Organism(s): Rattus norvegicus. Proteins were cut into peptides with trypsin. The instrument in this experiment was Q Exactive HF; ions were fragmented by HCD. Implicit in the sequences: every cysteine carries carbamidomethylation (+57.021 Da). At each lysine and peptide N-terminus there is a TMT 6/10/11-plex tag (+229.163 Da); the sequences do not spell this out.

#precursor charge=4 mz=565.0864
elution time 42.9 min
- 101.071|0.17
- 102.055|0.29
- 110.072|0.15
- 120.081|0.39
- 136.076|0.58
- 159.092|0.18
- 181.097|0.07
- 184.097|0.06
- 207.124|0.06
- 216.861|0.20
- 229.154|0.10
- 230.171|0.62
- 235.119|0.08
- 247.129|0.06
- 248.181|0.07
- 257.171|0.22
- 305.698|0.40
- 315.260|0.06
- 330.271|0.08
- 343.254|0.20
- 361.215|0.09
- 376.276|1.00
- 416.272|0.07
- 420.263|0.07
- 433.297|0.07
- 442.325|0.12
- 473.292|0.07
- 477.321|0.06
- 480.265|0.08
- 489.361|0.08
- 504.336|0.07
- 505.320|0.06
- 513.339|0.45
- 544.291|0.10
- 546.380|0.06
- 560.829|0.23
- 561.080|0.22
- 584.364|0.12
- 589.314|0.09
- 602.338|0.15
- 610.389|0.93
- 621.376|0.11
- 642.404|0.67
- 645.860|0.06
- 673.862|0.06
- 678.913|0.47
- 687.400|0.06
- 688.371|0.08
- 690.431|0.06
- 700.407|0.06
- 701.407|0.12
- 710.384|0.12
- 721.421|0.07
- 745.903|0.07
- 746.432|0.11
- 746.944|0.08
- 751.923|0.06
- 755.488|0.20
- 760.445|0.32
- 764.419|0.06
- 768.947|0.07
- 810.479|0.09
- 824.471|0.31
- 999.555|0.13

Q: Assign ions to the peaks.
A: [(101.071, "Imm-Q"), (102.055, "Imm-E"), (110.072, "Imm-H"), (136.076, "Imm-Y"), (207.124, "internal PH-CO"), (230.171, "intact tag"), (235.119, "internal PH"), (257.171, "y2^2"), (305.698, "y3^2"), (315.260, "a1"), (343.254, "b1"), (361.215, "y4-NH3^2"), (376.276, "y1"), (420.263, "y6^3"), (442.325, "b2"), (473.292, "internal DK"), (513.339, "y2"), (560.829, "precursor-NH3^4"), (561.080, "precursor-NH3^4 13C"), (602.338, "internal EDK"), (610.389, "y3"), (621.376, "y6-NH3^2"), (642.404, "b4"), (678.913, "b8^2"), (687.400, "y7^2"), (721.421, "y4-NH3"), (751.923, "y8^2"), (755.488, "b5"), (760.445, "b9^2"), (764.419, "internal DKYQ"), (824.471, "b10^2"), (999.555, "b7")]

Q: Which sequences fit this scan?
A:
1. IVAELEDKYQPHK (confidence 99%)

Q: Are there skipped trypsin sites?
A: 1; cleavage was missed after K8.

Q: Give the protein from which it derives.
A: von Willebrand factor A domain-containing protein 5A (Vwa5al1, D4A1U8), residues 190 to 202.

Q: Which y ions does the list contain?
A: y1, y2, y3, y6, y7 and y8.